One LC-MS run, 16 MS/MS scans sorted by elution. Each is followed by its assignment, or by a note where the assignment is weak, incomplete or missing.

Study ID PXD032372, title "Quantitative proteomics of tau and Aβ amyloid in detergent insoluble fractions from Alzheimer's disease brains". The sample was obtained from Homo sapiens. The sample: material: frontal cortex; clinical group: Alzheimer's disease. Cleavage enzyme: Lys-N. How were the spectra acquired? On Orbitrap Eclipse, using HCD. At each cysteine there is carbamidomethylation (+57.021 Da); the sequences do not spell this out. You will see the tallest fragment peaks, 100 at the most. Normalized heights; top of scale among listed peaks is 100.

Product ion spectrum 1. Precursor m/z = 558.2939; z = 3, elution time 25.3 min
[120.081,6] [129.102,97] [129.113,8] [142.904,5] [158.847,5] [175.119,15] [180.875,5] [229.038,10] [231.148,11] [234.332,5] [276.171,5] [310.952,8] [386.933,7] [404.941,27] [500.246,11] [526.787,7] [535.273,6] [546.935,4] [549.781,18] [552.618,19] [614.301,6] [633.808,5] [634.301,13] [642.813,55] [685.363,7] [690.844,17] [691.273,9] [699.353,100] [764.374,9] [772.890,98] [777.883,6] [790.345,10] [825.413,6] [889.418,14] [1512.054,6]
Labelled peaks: 120.081 is immonium F, 129.113 is immonium R, 175.119 is y1, 276.171 is b2, 500.246 is y8^2, 549.781 is y9^2, 552.618 is prec-17^3, 614.301 is y10^2, 633.808 is y11-18^2, 634.301 is y11-17^2, 642.813 is y11^2, 685.363 is y6-17, 690.844 is y12-17^2, 699.353 is y12^2, 764.374 is y13-17^2, 772.890 is y13^2
Assignment: KFLGEVHCGTNVRR
Confidence: confident, 99%
Alternatives: none close
Precursor mass error: -1.7 ppm | From protein: Protein-arginine deiminase type-2 (PADI2, Q9Y2J8)

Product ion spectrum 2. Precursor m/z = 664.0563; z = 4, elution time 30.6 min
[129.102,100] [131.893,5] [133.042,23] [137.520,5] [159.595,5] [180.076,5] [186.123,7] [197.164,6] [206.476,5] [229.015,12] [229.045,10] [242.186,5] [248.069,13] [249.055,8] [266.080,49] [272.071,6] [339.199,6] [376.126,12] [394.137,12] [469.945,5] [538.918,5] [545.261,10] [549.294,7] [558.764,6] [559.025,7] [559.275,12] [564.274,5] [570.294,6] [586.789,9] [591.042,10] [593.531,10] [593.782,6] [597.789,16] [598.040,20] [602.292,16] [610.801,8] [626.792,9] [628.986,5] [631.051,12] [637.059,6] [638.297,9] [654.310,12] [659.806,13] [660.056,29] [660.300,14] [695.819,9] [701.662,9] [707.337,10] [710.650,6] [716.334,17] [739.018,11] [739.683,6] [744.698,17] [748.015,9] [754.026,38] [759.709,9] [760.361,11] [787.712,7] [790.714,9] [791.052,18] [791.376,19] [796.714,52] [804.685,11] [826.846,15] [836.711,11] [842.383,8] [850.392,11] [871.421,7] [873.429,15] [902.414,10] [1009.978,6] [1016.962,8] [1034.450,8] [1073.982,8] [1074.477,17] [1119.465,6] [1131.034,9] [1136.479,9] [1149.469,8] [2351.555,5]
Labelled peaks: 133.042 is immonium C(cam), 242.186 is b2, 248.069 is y2-18, 266.080 is y2, 339.199 is b3-17, 376.126 is y3-18, 394.137 is y3, 586.789 is b11^2, 654.310 is b18^3, 659.806 is prec-17^4, 660.056 is prec-17^4 M+1, 716.334 is b19^3, 754.026 is b20^3, 796.714 is b21^3, 804.685 is y21^3, 826.846 is y14^2, 842.383 is y22^3, 873.429 is b8, 1034.450 is y18^2, 1073.982 is b19^2, 1074.477 is b19^2 M+1, 1119.465 is y9-17, 1136.479 is y9
Assignment: KLNTEGTEKGNCGKDGDRWIQCS
Confidence: confident, 99%
Alternatives: none close
Precursor mass error: -2.2 ppm | From protein: Disintegrin and metalloproteinase domain-containing protein 23 (ADAM23, O75077)

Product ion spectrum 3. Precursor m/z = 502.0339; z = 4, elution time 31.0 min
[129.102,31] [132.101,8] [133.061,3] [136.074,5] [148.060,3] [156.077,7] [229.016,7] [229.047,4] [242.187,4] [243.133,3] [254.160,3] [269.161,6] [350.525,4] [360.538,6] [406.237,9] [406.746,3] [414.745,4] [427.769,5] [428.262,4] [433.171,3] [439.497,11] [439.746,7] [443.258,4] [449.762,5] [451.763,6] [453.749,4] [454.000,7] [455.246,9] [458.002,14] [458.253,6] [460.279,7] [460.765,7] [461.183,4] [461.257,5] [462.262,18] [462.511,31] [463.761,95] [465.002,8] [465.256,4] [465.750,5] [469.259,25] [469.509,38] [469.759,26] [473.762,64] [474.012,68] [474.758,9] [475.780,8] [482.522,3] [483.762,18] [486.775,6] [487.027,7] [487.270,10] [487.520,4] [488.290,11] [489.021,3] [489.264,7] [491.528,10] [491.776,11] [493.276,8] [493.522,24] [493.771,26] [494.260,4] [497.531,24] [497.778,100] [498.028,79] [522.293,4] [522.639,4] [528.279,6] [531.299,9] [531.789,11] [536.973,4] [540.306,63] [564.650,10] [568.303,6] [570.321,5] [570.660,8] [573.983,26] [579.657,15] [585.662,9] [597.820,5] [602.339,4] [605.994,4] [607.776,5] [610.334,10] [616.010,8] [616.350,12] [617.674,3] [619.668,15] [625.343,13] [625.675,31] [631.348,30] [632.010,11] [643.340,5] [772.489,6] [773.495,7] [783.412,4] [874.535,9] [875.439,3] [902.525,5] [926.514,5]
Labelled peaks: 132.101 is y1, 269.161 is y2, 360.538 is y8^3, 455.246 is b7-17^2, 463.761 is b7^2, 475.780 is y7^2, 493.276 is y4-17, 497.531 is prec-18^4, 497.778 is prec-17^4, 498.028 is prec-17^4 M+1, 528.279 is b8^2, 531.299 is y8-18^2, 531.789 is y8-17^2, 536.973 is b12^3, 540.306 is y8^2, 579.657 is b13^3, 597.820 is y9^2, 625.343 is b14^3, 926.514 is b7
Assignment: KRRQLEDERRQLQHL
Confidence: fairly confident, 90%
Alternatives: none close
Precursor mass error: -1.2 ppm | From protein: Paralemmin-1 (PALM, O75781)

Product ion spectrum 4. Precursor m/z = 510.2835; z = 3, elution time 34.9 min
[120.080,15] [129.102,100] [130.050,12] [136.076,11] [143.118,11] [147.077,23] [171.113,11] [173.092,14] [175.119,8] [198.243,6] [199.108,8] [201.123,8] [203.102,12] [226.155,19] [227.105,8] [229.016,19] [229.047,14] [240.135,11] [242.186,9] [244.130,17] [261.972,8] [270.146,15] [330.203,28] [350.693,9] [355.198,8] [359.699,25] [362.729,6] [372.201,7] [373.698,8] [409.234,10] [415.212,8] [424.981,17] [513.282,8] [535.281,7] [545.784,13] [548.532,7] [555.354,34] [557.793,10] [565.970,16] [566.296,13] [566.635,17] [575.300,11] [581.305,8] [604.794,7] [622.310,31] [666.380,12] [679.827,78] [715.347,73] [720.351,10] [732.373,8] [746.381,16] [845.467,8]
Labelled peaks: 129.102 is b2^2, 330.203 is y3, 355.198 is internal EPK, 373.698 is b6^2, 555.354 is y5, 666.380 is y6-18, 746.381 is b6, 845.467 is b7
Assignment: KKCESIVEPKPTL
Confidence: fairly confident, 90%
Alternatives: none close
Precursor mass error: -2.9 ppm | From protein: P2X purinoceptor 7 (P2RX7, Q99572)

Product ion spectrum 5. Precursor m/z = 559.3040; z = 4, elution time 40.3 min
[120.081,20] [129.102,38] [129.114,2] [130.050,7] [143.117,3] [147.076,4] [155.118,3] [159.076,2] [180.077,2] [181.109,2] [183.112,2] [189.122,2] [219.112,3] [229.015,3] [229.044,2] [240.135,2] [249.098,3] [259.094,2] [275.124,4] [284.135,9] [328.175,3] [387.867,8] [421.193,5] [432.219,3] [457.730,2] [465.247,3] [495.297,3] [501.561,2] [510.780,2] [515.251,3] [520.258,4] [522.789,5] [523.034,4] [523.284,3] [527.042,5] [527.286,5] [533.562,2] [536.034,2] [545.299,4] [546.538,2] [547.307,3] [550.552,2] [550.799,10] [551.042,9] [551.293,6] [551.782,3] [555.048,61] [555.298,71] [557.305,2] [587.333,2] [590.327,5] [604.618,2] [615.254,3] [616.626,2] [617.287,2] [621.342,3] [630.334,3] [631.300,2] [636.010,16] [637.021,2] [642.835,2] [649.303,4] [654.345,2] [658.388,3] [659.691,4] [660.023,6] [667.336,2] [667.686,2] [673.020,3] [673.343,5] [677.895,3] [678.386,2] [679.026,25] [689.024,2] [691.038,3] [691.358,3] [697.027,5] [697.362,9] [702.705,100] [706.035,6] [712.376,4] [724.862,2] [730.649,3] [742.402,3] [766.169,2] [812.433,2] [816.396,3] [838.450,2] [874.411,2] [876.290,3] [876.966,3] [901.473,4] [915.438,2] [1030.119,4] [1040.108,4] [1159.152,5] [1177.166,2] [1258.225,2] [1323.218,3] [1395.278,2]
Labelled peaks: 129.114 is immonium R, 130.050 is y1-18, 183.112 is b2-17, 259.094 is y2-17, 432.219 is y3, 527.286 is y4-18, 545.299 is y4, 547.307 is y13^3, 555.048 is prec-17^4, 555.298 is prec-17^4 M+1, 590.327 is y14^3, 621.342 is y10^2, 636.010 is y15^3, 658.388 is y5, 677.895 is y11^2, 679.026 is y16^3, 702.705 is y17^3, 742.402 is y12^2, 901.473 is y7
Assignment: KAEHERELALRNELIRQE
Confidence: confident, 99%
Alternatives: none close
Precursor mass error: -2.6 ppm | From protein: Spectrin beta chain, non-erythrocytic 1 (SPTBN1, Q01082)

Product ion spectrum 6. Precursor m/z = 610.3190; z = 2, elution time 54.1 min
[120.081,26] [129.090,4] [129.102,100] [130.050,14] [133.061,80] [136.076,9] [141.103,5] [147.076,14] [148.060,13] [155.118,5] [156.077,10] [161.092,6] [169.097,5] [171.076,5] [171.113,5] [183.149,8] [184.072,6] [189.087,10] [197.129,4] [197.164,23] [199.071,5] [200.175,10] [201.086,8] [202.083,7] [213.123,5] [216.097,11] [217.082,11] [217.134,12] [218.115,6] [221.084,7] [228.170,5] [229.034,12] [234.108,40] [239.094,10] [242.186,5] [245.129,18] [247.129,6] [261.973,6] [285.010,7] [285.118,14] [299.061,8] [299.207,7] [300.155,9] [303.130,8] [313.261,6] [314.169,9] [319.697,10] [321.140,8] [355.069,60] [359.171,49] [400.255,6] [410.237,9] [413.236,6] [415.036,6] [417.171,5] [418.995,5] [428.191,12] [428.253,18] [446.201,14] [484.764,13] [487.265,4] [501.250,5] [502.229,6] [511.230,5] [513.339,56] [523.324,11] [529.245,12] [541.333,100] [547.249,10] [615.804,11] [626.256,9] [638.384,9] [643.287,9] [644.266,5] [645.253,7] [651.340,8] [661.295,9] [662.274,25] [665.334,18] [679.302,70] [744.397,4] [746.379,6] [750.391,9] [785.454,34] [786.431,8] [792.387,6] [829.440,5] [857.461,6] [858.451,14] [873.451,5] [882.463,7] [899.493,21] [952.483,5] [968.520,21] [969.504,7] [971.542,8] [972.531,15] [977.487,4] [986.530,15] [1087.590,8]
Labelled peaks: 120.081 is immonium F, 133.061 is y1, 161.092 is internal ST-28, 171.076 is internal ST-18, 171.113 is internal VA, 184.072 is internal NS-18, 189.087 is internal ST, 200.175 is a2, 201.086 is internal AE, 202.083 is internal NS, 216.097 is y2-18, 217.082 is y2-17, 217.134 is internal PF-28, 228.170 is b2, 234.108 is y2, 245.129 is internal PF, 299.207 is b3, 300.155 is internal VAE, 303.130 is y3-18, 314.169 is internal AEI, 319.697 is b6^2, 321.140 is y3, 359.171 is internal PFN, 400.255 is a4, 410.237 is b4-18, 413.236 is internal VAEI, 417.171 is y4-18, 428.253 is b4, 446.201 is internal PFNS, 484.764 is b9-18^2, 513.339 is a5, 523.324 is b5-18, 541.333 is b5, 547.249 is internal PFNST, 638.384 is b6, 661.295 is y6-18, 662.274 is y6-17, 679.302 is y6, 785.454 is b7, 792.387 is y7, 882.463 is b8-17, 899.493 is b8, 968.520 is b9-18, 969.504 is b9-17, 986.530 is b9
Assignment: KVAEIPFNSTN
Confidence: confident, 99%
Alternatives: none close
Precursor mass error: -0.8 ppm

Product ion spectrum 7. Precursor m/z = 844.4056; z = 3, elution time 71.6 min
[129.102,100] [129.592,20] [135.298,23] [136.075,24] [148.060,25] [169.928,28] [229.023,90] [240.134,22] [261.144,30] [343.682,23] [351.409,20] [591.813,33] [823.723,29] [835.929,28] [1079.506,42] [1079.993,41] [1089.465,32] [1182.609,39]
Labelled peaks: 148.060 is y1, 261.144 is y2, 591.813 is b10^2, 1079.506 is b18^2, 1089.465 is y9-17, 1182.609 is b10
Assignment: KFVIHCNSPVWGADKCEELLE
Confidence: tentative, 60%
Alternatives: none close

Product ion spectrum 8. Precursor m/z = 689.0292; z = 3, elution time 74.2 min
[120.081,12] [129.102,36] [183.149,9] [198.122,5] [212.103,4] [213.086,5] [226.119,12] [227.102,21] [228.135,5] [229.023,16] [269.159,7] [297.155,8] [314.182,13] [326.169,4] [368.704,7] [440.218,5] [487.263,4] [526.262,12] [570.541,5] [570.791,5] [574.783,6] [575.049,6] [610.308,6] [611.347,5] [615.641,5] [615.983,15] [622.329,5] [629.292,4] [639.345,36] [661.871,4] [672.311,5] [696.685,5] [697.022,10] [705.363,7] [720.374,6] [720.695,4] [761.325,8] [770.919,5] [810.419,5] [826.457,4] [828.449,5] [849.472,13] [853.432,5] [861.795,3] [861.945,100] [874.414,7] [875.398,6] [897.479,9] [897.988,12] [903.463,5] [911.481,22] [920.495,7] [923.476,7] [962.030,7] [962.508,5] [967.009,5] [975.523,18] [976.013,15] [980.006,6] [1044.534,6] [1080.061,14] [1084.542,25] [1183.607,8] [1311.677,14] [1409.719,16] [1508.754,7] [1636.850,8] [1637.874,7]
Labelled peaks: 212.103 is internal NP, 213.086 is internal PD, 226.119 is y2-18, 227.102 is y2-17, 228.135 is internal VQ, 297.155 is b3-17, 314.182 is b3, 326.169 is y3-17, 368.704 is b7^2, 440.218 is y4-18, 526.262 is b5, 611.347 is a6, 639.345 is b6, 705.363 is y12-17^2, 853.432 is b15-17^2, 861.945 is b15^2, 911.481 is b16^2, 1311.677 is y11-18, 1409.719 is y12-17, 1636.850 is y14-18
Assignment: KANPDLPILIRECSDVQP
Confidence: fairly confident, 90%
Alternatives: none close
Precursor mass error: -0.8 ppm | From protein: NADH dehydrogenase [ubiquinone] 1 alpha subcomplex subunit 2 (NDUFA2, O43678)

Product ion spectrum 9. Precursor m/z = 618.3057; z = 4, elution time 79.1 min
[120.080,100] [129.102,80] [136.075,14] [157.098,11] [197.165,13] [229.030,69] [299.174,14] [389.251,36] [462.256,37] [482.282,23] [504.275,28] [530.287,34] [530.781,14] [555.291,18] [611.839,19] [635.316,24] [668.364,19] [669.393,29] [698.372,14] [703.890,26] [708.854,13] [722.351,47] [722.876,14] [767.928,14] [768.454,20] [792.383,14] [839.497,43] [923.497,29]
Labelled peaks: 120.080 is immonium F, 389.251 is y3, 504.275 is y4, 530.287 is b9^2, 635.316 is y5, 722.351 is y6, 792.383 is b14-18^2
Assignment: KCSVIRDSLLQDGEFSMDLRT
Confidence: fairly confident, 90%
Alternatives: none close
Precursor mass error: -2.2 ppm | From protein: Profilin-1 (PFN1, P07737)

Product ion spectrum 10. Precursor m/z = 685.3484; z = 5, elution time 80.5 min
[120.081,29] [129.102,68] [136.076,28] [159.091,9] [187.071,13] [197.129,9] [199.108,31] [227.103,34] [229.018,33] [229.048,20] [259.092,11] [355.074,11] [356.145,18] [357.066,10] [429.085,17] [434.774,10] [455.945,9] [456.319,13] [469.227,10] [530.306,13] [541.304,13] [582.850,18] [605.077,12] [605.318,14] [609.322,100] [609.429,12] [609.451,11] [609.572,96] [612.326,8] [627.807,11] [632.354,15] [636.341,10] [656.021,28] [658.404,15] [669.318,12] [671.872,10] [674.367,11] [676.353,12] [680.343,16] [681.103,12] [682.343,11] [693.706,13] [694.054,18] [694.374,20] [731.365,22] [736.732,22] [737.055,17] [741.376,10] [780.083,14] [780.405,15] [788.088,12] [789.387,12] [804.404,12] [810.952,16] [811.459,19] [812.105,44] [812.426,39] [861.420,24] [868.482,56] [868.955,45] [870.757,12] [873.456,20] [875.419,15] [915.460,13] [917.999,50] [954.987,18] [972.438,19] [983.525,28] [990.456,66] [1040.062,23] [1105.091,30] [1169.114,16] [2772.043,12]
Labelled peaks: 120.081 is immonium F, 159.091 is immonium W, 356.145 is internal EPE, 434.774 is y7^2, 469.227 is internal PEEL, 530.306 is y4, 582.850 is y10^2, 656.021 is y16^3, 658.404 is y5, 674.367 is b6, 693.706 is y17^3, 736.732 is y18^3, 810.952 is y13^2, 811.459 is y13^2 M+1, 812.105 is y20^3, 868.482 is y14^2, 917.999 is y15^2, 972.438 is b9-17, 983.525 is y16^2, 1040.062 is y17^2, 1169.114 is y19^2
Assignment: KLNFNGEGEPEELMVDNWRPAQPLKNRQI
Confidence: fairly confident, 90%
Alternatives: none close
Precursor mass error: -4.2 ppm | From protein: Carbonic anhydrase 2 (CA2, P00918)

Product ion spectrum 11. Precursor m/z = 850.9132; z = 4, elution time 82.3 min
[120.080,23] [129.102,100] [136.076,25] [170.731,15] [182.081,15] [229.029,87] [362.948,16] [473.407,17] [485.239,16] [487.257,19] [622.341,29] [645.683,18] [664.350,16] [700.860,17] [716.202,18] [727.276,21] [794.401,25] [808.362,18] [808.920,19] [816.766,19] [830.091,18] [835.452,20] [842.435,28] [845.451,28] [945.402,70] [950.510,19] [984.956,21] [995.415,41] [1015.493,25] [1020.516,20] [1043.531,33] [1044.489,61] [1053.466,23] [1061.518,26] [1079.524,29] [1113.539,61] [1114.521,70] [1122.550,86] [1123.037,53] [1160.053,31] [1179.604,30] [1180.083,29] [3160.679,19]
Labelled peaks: 120.080 is immonium F, 485.239 is y4, 835.452 is b15^2, 945.402 is y8, 1043.531 is b19^2, 1044.489 is y9, 1061.518 is b29^3, 1113.539 is b21-18^2, 1122.550 is b21^2
Assignment: KTFTVSSSVTFQVTREDDGASIVCSVNHESL
Confidence: tentative, 60%
Alternatives: none close

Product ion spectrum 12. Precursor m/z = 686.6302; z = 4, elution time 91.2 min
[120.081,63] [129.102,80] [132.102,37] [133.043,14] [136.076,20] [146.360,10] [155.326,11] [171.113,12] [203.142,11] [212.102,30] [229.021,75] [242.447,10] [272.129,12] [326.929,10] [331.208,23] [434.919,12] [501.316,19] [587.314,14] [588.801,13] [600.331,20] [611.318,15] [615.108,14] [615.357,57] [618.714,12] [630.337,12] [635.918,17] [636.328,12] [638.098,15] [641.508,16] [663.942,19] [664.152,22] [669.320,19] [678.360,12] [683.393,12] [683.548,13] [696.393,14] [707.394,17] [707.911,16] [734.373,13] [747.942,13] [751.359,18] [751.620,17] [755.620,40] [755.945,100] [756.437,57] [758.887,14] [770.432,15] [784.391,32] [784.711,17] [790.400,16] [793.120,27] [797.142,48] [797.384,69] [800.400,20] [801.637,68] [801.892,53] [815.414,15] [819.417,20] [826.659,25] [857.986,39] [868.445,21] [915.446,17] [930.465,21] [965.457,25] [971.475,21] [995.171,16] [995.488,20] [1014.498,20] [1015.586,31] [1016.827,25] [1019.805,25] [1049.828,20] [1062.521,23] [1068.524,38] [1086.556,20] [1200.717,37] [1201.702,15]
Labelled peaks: 120.081 is immonium F, 133.043 is immonium C(cam), 331.208 is y3, 501.316 is y5, 600.331 is b6, 615.357 is y6, 696.393 is b7-17, 755.945 is y15^2, 770.432 is b8, 857.986 is y17^2, 930.465 is b9, 1015.586 is y10, 1086.556 is b11, 1200.717 is y12
Assignment: KDGVVTIGCVGFPNVGKSSLINGLVGR
Confidence: fairly confident, 90%
Alternatives: none close
Precursor mass error: +2.4 ppm | From protein: Guanine nucleotide-binding protein-like 1 (GNL1, P36915)

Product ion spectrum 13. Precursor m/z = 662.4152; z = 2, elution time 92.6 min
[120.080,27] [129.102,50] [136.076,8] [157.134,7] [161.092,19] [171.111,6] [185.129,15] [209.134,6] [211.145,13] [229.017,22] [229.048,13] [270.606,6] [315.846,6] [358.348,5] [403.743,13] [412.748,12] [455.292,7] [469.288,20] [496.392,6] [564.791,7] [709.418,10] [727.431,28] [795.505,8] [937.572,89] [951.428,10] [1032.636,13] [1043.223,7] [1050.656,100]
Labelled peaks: 157.134 is internal IA-28, 161.092 is y2, 185.129 is internal IA, 211.145 is internal PL, 403.743 is b8-18^2, 412.748 is b8^2, 469.288 is b9^2, 709.418 is b7-18, 727.431 is b7, 937.572 is b9, 1032.636 is b10-18, 1050.656 is b10
Assignment: KPLSSLTPLIIAA
Confidence: fairly confident, 90%
Alternatives: none close
Precursor mass error: -1.1 ppm | From protein: Serine/threonine-protein kinase PAK 3 (PAK3, O75914)

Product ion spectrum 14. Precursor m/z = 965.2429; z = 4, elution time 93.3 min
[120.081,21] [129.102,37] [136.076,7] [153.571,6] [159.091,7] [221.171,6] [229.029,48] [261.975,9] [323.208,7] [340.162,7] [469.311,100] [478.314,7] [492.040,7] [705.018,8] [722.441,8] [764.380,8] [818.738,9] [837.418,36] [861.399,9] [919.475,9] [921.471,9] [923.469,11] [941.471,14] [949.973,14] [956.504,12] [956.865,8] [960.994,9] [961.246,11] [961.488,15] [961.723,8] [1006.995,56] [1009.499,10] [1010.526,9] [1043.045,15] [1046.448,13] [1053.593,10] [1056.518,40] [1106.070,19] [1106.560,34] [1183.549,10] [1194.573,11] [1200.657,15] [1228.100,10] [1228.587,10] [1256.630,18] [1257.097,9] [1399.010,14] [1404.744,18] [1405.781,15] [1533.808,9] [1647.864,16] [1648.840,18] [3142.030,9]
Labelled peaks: 120.081 is immonium F, 129.102 is y1-18, 136.076 is immonium Y, 323.208 is internal PPK, 340.162 is internal PAGN, 469.311 is y4, 818.738 is b24^3, 837.418 is b16^2, 921.471 is b18^2, 941.471 is b19-17^2, 949.973 is b19^2, 960.994 is prec-17^4, 961.246 is prec-17^4 M+1, 1006.995 is b20^2, 1053.593 is y9, 1056.518 is b21^2, 1106.070 is b22^2, 1200.657 is y10, 1404.744 is y12, 1533.808 is y13, 1647.864 is y14
Assignment: KASASDGSSFVVARYFPAGNVVNEGFFEENVLPPKK
Confidence: fairly confident, 90%
Alternatives: none close
Precursor mass error: +0.0 ppm | From protein: Golgi-associated plant pathogenesis-related protein 1 (GLIPR2, Q9H4G4)

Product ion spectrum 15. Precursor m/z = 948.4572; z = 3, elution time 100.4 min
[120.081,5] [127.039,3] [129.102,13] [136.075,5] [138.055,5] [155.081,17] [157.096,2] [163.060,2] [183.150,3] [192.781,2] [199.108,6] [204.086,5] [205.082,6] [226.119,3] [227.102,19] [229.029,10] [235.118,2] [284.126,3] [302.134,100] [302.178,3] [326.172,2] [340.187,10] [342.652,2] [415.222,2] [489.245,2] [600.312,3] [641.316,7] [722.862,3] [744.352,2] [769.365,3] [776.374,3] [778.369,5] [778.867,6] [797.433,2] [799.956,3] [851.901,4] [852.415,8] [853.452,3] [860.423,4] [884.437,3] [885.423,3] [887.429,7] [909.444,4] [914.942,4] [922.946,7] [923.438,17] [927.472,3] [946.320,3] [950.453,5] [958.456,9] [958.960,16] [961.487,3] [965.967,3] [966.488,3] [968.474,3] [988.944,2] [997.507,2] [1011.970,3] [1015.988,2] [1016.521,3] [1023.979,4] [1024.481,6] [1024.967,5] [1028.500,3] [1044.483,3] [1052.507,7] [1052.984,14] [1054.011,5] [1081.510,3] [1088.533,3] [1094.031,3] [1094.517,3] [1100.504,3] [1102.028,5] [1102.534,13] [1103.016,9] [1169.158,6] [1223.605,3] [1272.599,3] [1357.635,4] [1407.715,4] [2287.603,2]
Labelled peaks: 120.081 is immonium F, 205.082 is y2, 284.126 is y3-18, 302.134 is y3, 326.172 is internal VPE, 340.187 is internal PEI, 415.222 is y4, 641.316 is y6, 769.365 is b14-18^2, 778.369 is b14^2, 778.867 is b14^2 M+1, 851.901 is b15^2, 884.437 is b7, 887.429 is b16^2, 922.946 is b17^2, 958.456 is b18^2, 958.960 is b18^2 M+1, 968.474 is b8-17, 1023.979 is b19^2, 1024.481 is b19^2 M+1, 1052.507 is b20^2, 1100.504 is b9, 1102.028 is b21^2
Assignment: KTPHCFLTDQGAAQFAAAMGVPEIPGE
Confidence: confident, 99%
Alternatives: none close
Precursor mass error: +2.8 ppm | From protein: Isoaspartyl peptidase/L-asparaginase (ASRGL1, Q7L266)

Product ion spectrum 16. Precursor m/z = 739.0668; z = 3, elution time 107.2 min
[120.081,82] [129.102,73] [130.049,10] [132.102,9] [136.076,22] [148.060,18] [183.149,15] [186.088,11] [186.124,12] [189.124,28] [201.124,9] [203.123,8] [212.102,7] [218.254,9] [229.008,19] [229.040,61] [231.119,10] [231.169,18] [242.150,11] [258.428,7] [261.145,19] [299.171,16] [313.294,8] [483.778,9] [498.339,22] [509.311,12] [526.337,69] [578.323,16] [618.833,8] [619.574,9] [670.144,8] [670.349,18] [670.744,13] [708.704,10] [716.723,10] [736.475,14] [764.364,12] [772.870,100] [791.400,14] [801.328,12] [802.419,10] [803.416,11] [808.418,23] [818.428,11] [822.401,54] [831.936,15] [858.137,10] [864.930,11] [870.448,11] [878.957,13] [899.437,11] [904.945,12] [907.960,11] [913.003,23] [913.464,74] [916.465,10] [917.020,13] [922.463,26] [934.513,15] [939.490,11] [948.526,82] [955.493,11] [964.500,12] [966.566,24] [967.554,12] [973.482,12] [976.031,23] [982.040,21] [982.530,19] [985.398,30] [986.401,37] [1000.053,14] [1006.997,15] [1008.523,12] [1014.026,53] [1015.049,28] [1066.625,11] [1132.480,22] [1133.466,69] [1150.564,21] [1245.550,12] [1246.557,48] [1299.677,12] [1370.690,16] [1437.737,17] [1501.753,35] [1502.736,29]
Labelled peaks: 186.124 is b2, 189.124 is y2, 498.339 is a5, 509.311 is b5-17, 526.337 is b5, 736.475 is b7, 913.003 is b16^2, 922.463 is y8, 948.526 is b17^2, 966.566 is b9, 973.482 is y9-64, 1014.026 is b18^2, 1150.564 is y10
Assignment: KGQLVPLETVLDM(ox)LRDAMVA
Confidence: fairly confident, 90%
Alternatives: none close
Precursor mass error: +1.5 ppm | From protein: Adenylate kinase isoenzyme 1 (AK1, P00568)